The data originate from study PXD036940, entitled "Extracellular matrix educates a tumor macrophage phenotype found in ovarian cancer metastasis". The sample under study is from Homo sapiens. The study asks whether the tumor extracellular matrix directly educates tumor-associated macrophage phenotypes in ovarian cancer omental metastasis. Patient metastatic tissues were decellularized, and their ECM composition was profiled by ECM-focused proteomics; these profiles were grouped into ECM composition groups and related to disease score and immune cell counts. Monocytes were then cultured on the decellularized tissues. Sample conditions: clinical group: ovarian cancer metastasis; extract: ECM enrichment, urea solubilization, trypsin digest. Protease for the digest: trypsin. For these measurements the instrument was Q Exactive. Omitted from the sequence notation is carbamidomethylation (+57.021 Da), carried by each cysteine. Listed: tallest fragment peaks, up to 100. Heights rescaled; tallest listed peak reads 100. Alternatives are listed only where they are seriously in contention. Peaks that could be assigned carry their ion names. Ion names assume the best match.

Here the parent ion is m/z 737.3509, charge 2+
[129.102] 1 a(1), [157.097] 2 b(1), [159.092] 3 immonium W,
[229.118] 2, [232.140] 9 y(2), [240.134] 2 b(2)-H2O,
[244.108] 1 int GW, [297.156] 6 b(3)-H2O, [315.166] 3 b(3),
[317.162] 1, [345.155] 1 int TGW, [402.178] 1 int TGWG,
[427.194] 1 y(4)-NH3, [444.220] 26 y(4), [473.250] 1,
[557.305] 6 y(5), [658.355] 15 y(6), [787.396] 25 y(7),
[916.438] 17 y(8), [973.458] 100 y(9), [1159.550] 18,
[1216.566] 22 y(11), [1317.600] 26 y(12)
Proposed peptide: (carb)-ITGWGEETLPDGR
Probability: 0.85
PTMs: carbamylation on the N-terminus; Calculated mass: 1472.6896 Da; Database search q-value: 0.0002; Protein's organism: Homo sapiens; Precursor neutral mass: 1472.687 Da